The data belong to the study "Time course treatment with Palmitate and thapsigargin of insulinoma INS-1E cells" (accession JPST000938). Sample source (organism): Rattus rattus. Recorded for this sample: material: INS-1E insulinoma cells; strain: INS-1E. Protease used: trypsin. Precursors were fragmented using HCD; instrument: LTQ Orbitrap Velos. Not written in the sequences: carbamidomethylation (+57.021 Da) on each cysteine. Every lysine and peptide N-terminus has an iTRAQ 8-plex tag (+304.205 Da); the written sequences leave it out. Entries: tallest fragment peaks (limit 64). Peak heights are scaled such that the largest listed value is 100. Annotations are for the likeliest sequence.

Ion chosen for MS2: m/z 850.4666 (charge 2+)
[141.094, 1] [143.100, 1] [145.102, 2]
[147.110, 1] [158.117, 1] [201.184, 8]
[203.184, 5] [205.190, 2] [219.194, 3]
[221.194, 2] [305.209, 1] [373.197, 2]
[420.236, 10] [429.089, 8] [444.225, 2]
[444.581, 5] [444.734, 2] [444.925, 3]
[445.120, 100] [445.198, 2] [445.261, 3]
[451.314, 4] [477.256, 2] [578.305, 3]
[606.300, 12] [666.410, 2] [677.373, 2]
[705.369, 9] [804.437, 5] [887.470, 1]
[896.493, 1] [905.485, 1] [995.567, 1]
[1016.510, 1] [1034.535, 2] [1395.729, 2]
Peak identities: intact tag at 305.209; b1+ at 420.236; y1+ at 451.314; b2+ at 477.256; a3+ at 578.305; b3+ at 606.300; y3+ at 666.410; a4+ at 677.373; b4+ at 705.369; b5+ at 804.437; b6-H2O+ at 887.470; y5+ at 896.493; b6+ at 905.485; y6+ at 995.567; b7-H2O+ at 1016.510; b7+ at 1034.535
Hits:
#1 DGEVVTESQK (99%)
Molecular formula: C58[13C]14H122N18[15N]2O26; Calculated monoisotopic mass: 1698.9250 Da; Mass error: -3.7 ppm; Share of listed intensity explained: 27%; Backbone bonds with an ion: 8 of 9; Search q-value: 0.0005; From protein: Peripherin (Prph, Q496Z5); Measured neutral mass: 1698.919 Da